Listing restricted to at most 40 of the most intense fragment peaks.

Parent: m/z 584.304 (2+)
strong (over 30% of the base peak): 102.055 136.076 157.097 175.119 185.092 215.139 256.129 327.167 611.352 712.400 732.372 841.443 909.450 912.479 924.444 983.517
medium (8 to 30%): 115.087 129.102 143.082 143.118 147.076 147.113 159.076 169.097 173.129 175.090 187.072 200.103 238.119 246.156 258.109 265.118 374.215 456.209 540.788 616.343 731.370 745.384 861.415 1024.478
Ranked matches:
1. SPAAETPPLQ[+0.9840]R, 0.99
Mods: deamidation on Q10
Chemical formula: C50H82N14O18
Monoisotopic mass: 1166.5932 Da
Measured neutral mass: 1166.593 Da
Order not shown by the fragments: P7-Q10
Ion assignments:
102.055 → Imm-E
115.087 → int(AA-CO)
143.082 → int(AA)
157.097 → a_2+
169.097 → int(PA)
175.119 → y_1+
185.092 → b_2+
238.119 → b_3-H2O+
256.129 → b_3+
327.167 → b_4+
456.209 → b_5+
540.788 → y_10++
611.352 → y_5+
712.400 → y_6+
841.443 → y_7+
912.479 → y_8+
983.517 → y_9+

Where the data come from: The sample was obtained from Homo sapiens. Experimental condition: material: saliva; clinical group: healthy; fraction: 4. The enzyme used for digestion was trypsin. Precursors were fragmented using HCD.